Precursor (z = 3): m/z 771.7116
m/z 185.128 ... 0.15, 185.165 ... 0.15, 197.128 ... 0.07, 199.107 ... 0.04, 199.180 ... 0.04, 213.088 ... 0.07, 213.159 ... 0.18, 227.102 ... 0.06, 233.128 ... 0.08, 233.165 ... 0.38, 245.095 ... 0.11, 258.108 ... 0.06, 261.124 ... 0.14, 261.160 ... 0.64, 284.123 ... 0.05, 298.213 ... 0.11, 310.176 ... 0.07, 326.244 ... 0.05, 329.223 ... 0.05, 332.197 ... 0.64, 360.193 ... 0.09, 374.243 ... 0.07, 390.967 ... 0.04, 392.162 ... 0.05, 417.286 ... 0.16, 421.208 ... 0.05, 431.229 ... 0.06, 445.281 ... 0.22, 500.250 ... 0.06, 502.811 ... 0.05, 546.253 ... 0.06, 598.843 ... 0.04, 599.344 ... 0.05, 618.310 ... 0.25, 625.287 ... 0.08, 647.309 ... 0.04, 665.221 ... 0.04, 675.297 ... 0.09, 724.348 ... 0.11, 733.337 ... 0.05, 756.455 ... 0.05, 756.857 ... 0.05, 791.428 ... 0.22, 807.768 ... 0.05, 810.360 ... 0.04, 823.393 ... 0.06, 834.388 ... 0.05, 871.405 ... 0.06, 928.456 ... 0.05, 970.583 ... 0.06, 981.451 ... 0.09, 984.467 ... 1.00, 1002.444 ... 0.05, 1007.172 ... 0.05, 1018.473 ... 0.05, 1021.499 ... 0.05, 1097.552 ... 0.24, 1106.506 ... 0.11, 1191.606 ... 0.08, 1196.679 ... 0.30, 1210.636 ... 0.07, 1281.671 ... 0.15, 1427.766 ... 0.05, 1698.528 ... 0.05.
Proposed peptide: ASLGEPVFPEGILFTDPSTGEK with a sodium ion in place of a proton (+21.982 Da) (unlocalised) 40%
Ions assigned:
m/z 185.128 ... 0.15 "?", 185.165 ... 0.15 "?", 197.128 ... 0.07 "?", 199.107 ... 0.04 "?", 199.180 ... 0.04 "?", 213.088 ... 0.07 "?", 213.159 ... 0.18 "?", 227.102 ... 0.06 "?", 233.128 ... 0.08 "?", 233.165 ... 0.38 "?", 245.095 ... 0.11 "?", 258.108 ... 0.06 "?", 261.124 ... 0.14 "?", 261.160 ... 0.64 "?", 284.123 ... 0.05 "int(GEP)", 298.213 ... 0.11 "?", 310.176 ... 0.07 "?", 326.244 ... 0.05 "?", 329.223 ... 0.05 "?", 332.197 ... 0.64 "?", 360.193 ... 0.09 "?", 374.243 ... 0.07 "int(ILF)", 390.967 ... 0.04 "?", 392.162 ... 0.05 "?", 417.286 ... 0.16 "?", 421.208 ... 0.05 "?", 431.229 ... 0.06 "?", 445.281 ... 0.22 "?", 500.250 ... 0.06 "?", 502.811 ... 0.05 "?", 546.253 ... 0.06 "?", 598.843 ... 0.04 "?", 599.344 ... 0.05 "?", 618.310 ... 0.25 "y(6)", 625.287 ... 0.08 "?", 647.309 ... 0.04 "?", 665.221 ... 0.04 "?", 675.297 ... 0.09 "?", 724.348 ... 0.11 "?", 733.337 ... 0.05 "y(7)", 756.455 ... 0.05 "?", 756.857 ... 0.05 "y(14) 2+", 791.428 ... 0.22 "?", 807.768 ... 0.05 "?", 810.360 ... 0.04 "?", 823.393 ... 0.06 "?", 834.388 ... 0.05 "y(8)", 871.405 ... 0.06 "y(16)-NH3 2+", 928.456 ... 0.05 "y(17) 2+", 970.583 ... 0.06 "?", 981.451 ... 0.09 "y(9)", 984.467 ... 1.00 "y(18)-NH3 2+", 1002.444 ... 0.05 "?", 1007.172 ... 0.05 "?", 1018.473 ... 0.05 "?", 1021.499 ... 0.05 "y(19) 2+", 1097.552 ... 0.24 "?", 1106.506 ... 0.11 "b(11)", 1191.606 ... 0.08 "?", 1196.679 ... 0.30 "?", 1210.636 ... 0.07 "?", 1281.671 ... 0.15 "?", 1427.766 ... 0.05 "?", 1698.528 ... 0.05 "?".

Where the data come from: This one is from Chlorobaculum tepidum TLS. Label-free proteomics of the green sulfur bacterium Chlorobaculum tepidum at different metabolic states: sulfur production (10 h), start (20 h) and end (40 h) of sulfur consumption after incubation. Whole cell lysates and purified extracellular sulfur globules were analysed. Recorded for this sample: material: whole cell lysate; time: 40 hours post incubation. The protein sample was treated with trypsin for digestion. Precursor fragmentation: HCD.